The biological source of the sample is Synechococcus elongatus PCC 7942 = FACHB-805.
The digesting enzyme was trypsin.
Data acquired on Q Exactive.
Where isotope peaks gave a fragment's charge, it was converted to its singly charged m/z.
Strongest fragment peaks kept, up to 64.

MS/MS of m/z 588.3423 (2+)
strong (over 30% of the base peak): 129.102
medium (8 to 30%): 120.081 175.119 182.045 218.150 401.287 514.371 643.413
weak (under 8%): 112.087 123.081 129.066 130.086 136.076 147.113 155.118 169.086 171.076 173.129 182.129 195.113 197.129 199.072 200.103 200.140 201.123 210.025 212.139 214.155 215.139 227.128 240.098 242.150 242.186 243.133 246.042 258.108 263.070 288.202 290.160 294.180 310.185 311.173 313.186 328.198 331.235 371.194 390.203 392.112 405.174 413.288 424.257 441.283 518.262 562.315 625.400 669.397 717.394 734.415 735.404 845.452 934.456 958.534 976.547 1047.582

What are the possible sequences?
KAQIFEQLKA
Confidence in the match: 99%

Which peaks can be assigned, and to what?
mz,ion
120.081,immonium F
182.129,b2-H2O
200.140,b2
201.123,y2-NH3
218.150,y2
310.185,b3-H2O
311.173,b3-NH3
313.186,int(AQI)
328.198,b3
331.235,y3
371.194,int(EQL)
390.203,int(IFE)
413.288,a4
424.257,b4-NH3
441.283,b4
518.262,int(QIFE)
717.394,b6
735.404,y6
845.452,b7
958.534,b8
976.547,y8
1047.582,y9

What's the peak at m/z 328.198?
For m/z 328.198, the assignment is b3: the first 3 residues (KAQ), charge 1+.

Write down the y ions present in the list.
y2, y3, y6, y8 and y9.